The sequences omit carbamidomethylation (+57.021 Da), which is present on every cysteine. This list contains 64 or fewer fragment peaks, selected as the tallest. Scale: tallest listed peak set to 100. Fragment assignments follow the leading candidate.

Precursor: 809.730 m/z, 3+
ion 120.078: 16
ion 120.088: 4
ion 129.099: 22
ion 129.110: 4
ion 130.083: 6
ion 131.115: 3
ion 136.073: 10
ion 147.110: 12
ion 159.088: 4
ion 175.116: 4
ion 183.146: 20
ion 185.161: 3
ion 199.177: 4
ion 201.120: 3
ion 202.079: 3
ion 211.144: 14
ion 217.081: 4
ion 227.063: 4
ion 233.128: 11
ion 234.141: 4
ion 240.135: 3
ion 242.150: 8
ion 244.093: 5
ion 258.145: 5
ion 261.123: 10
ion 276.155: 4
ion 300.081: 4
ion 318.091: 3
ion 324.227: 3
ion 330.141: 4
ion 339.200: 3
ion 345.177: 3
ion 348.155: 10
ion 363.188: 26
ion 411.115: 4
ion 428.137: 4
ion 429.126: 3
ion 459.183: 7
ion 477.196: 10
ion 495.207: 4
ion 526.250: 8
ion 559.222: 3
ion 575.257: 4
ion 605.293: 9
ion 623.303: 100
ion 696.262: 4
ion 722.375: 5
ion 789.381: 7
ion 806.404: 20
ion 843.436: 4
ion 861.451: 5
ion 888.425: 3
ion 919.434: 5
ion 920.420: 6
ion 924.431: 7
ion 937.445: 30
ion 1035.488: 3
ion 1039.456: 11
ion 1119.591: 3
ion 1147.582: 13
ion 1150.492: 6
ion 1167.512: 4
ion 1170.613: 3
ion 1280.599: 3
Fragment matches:
211.144: internal-PI
217.081: internal-DT
233.128: internal-PY-CO
242.150: internal-IQ
244.093: internal-QD
258.145: y(2)-H2O
261.123: internal-PY
276.155: y(2)
300.081: internal-DDS-H2O
318.091: internal-DDS
324.227: internal-PII
339.200: b(3)-H2O
345.177: y(3)-H2O
348.155: internal-PYS
363.188: y(3)
477.196: internal-PYSE
526.250: y(4)
575.257: y(10)-H2O++
605.293: y(5)-H2O
623.303: y(5)
722.375: y(6)
789.381: b(7)-NH3
806.404: b(7)
919.434: b(8)-H2O
920.420: b(8)-NH3
924.431: y(8)
937.445: b(8)
1039.456: y(9)
1119.591: a(10)
1147.582: b(10)
1150.492: y(10)-NH3
1167.512: y(10)
1280.599: y(11)
First choice: KLDTFSNMPIIQDDSVPYSEK [near certain, 99%]
Modified residues: none
Calculated mass: 2426.1675 Da
Matched intensity: 67%
Cleavages seen: 11 of 20
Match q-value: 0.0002
From protein: Methyl-accepting chemotaxis protein, putative (TDE_1284, Q73N71)
Location: 77-97
Species: Treponema denticola
Observed mass: 2426.168 Da

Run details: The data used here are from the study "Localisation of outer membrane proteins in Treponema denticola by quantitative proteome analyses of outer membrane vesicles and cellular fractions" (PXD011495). Sampled organism(s): Treponema denticola ATCC 35405. Recorded for this sample: strain: ATCC 35405. Peptides were produced with trypsin as the protease. Mass spectrometer used: Q Exactive.